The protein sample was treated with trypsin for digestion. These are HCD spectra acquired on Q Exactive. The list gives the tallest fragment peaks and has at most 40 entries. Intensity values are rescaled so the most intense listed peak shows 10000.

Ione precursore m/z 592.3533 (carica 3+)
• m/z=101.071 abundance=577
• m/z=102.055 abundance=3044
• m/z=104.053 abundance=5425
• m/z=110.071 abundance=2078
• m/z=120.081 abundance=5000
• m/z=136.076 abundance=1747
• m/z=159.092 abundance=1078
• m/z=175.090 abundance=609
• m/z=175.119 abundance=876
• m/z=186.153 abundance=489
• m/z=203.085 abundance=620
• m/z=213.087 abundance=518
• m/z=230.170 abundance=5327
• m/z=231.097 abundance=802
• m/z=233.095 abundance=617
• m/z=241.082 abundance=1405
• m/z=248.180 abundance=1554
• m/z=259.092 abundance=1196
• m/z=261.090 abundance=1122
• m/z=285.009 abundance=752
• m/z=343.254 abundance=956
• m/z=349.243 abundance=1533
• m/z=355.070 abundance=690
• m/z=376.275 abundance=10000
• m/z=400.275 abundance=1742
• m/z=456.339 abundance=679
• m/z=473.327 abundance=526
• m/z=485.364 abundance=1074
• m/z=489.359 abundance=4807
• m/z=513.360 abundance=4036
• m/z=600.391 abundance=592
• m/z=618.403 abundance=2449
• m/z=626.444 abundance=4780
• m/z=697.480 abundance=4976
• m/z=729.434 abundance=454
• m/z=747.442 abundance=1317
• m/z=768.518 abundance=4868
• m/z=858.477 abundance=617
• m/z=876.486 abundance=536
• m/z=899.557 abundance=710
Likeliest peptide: (+229.16)-IGIIAAMEEELK(+229.16), almost certain
Mods: a TMT 6/10/11-plex tag on the N-terminus and a TMT 6/10/11-plex tag on K12; Formula: C74[13C]8H141N15[15N]2O23S; Theoretical neutral mass: 1774.0316 Da; Measured neutral mass: 1774.038 Da; Residues whose order the peaks leave open: none
What each peak is: {"y1": 376.275, "y2": 489.359, "y3": 618.403, "y4": 747.442, "y5": 876.486, "b1": 343.254, "b2": 400.275, "b3": 513.360, "b4": 626.444, "b5": 697.480, "b6": 768.518, "b7": 899.557, "y3-H2O": 600.391, "y4-H2O": 729.434, "y5-H2O": 858.477, "a3": 485.364, "int. AM-CO": 175.090, "int. AM": 203.085, "int. EE-CO": 231.097, "int. ME-CO": 233.095, "int. EE-H2O": 241.082, "int. EE": 259.092, "int. ME": 261.090, "imm(E)": 102.055, "imm(M)": 104.053, "cleaved tag": 230.170}